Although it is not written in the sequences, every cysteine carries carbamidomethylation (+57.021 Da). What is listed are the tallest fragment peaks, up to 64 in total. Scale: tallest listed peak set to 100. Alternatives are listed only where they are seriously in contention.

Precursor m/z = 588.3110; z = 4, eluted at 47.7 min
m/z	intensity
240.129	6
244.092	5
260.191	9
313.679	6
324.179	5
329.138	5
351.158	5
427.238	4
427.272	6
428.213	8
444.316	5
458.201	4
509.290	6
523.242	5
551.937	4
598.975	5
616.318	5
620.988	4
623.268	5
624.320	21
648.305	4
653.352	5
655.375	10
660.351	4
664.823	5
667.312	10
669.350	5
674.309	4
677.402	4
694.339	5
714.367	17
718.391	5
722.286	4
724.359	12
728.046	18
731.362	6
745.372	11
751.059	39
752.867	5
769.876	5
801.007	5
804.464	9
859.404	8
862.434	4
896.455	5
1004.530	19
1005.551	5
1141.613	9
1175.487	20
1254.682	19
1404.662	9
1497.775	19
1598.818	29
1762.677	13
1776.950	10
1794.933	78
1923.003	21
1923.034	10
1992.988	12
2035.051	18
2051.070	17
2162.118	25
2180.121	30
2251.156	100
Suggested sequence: VAEQKPVTAGDLHAEGAMTALLK (99%)
Monoisotopic mass: 2349.2362 Da | Matched intensity: 57% | Backbone bonds with an ion: 14 of 22 | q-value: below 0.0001 | Observed mass: 2349.215 Da
Peaks accounted for:
| m/z | ion |
|---|---|
| 260.191 | y_2 |
| 444.316 | y_4 |
| 804.464 | y_8 |
| 1004.530 | y_10 |
| 1141.613 | y_11 |
| 1254.682 | y_12 |
| 1497.775 | y_15 |
| 1598.818 | y_16 |
| 1794.933 | y_18 |
| 598.975 | y_18^3 |
| 1923.034 | y_19 |
| 2051.070 | y_20 |
| 2180.121 | y_21 |
| 2251.156 | y_22 |
| 751.059 | y_22^3 |
| 428.213 | b_4 |
| 653.352 | b_6 |
| 427.238 | b_8^2 |
| 1776.950 | y_18-H2O |
| 2162.118 | y_21-H2O |
| 244.092 | AGD internal |

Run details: The enzyme used for digestion was trypsin.